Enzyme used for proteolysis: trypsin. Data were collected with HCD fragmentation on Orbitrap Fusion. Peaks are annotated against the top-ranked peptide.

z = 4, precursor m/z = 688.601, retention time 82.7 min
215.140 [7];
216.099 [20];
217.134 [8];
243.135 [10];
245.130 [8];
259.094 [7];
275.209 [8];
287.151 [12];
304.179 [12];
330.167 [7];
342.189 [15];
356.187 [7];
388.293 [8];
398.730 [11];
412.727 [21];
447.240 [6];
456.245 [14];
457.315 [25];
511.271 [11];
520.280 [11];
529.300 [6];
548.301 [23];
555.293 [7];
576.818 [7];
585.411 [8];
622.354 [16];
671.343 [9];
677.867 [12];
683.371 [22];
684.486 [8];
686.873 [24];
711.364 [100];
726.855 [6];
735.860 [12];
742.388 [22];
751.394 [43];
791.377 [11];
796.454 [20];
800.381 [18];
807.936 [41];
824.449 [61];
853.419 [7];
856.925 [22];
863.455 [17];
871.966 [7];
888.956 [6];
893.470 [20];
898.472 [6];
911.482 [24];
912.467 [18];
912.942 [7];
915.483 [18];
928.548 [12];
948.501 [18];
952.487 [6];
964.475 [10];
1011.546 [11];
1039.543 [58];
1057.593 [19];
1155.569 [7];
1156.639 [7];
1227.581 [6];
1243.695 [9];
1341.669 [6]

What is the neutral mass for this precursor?
Neutral mass = 4 × (m/z − 1.00728) = 2750.375 Da.

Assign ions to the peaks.
275.209 -> y2 +KK, 388.293 -> y3 +L, 555.293 -> y4 +S(+79.97), 1155.569 -> y9, 1341.669 -> y11 +SV, 671.343 -> y11²⁺, 735.860 -> y12²⁺ +E, 800.381 -> y13²⁺ +E, 856.925 -> y14²⁺ +L, 964.475 -> y16²⁺ +SQ, 304.179 -> b2 +FR, 548.301 -> b4 +PF, 711.364 -> b5 +Y, 356.187 -> b5²⁺, 824.449 -> b6 +L, 412.727 -> b6²⁺, 911.482 -> b7 +S, 456.245 -> b7²⁺, 1039.543 -> b8 +Q, 520.280 -> b8²⁺, 576.818 -> b9²⁺ +L, 457.315 -> y4-H3PO4, 585.411 -> y5-H3PO4, 684.486 -> y6-H3PO4, 928.548 -> y8-H3PO4, 1057.593 -> y9-H3PO4, 529.300 -> y9-H3PO4²⁺, 1243.695 -> y11-H3PO4, 622.354 -> y11-H3PO4²⁺, 686.873 -> y12-H3PO4²⁺, 726.855 -> y12-H2O²⁺, 751.394 -> y13-H3PO4²⁺, 791.377 -> y13-H2O²⁺, 807.936 -> y14-H3PO4²⁺, 871.966 -> y15-H3PO4²⁺, 915.483 -> y16-H3PO4²⁺, 287.151 -> b2-NH3, 893.470 -> b7-H2O, 447.240 -> b7-H2O²⁺, 511.271 -> b8-H2O²⁺, 683.371 -> a5, 796.454 -> a6, 1011.546 -> a8, 215.140 -> LE-CO internal, 216.099 -> SQ internal, 217.134 -> PF-CO internal, 243.135 -> LE internal, 245.130 -> PF internal, 259.094 -> EE internal

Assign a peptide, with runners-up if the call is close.
FRPFYLSQLEESVEEDVKS(+79.97)LKK [0.99]

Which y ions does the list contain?
y2, y3, y4, y9, y11, y12, y13, y14 and y16.